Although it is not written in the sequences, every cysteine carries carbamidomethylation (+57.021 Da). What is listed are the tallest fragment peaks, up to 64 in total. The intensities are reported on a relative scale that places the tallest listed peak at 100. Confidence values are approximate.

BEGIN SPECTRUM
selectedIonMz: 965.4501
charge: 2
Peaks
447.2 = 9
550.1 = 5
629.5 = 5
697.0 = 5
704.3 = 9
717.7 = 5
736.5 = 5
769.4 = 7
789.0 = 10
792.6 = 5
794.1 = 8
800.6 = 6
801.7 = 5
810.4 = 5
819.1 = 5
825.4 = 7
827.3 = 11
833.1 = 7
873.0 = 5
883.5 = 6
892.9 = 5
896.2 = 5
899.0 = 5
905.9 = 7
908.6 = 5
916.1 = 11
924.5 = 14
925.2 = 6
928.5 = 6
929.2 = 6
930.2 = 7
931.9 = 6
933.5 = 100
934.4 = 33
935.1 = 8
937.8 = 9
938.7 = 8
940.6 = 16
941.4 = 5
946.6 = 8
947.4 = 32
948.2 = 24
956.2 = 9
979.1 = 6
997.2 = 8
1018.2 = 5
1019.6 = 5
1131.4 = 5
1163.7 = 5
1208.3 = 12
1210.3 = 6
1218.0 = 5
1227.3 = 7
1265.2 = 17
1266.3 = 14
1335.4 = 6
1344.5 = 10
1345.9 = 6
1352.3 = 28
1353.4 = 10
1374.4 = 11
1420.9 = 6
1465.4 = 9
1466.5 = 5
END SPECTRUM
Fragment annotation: [(933.5, "y9"), (1208.3, "y11 +M(ox)Q"), (1265.2, "y12 +G"), (1352.3, "y13 +S"), (1465.4, "y14 +L"), (827.3, "y16^2+ +ST"), (997.2, "b9"), (819.1, "y8-NH3"), (916.1, "y9-NH3"), (1335.4, "y13-NH3"), (979.1, "b9-H2O"), (550.1, "a5"), (704.3, "b7-H2O or y7-NH3"), (956.2, "prec-H2O^2+"), (934.4, "y9 isotope"), (1266.3, "y12 isotope"), (1353.4, "y13 isotope")]
Peptide: FESTLSGM(ox)QPDTALAM(ox)AK
Match probability: 0.90
Lower-ranked matches: none in contention
Modified residues: oxidation on M8 and oxidation on M16
Elemental formula: C81H132N20O30S2
Error: -0.2 ppm
Backbone bonds with an ion: 6 of 17
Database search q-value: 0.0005
Taxon: Ceratopteris richardii
Residues whose order the peaks leave open: F1-E2, S3-T4, M8-Q9, P10-K18

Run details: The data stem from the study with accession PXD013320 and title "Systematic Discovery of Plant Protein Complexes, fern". The sample analysed here came from Ceratopteris richardii. Sample conditions: run type: fraction series; material: frond extract; extract: native extract, size exclusion chromatography. The digest was prepared with trypsin. The spectra were recorded on Orbitrap Fusion. Low-resolution MS/MS; allow 0.5 m/z on fragment masses.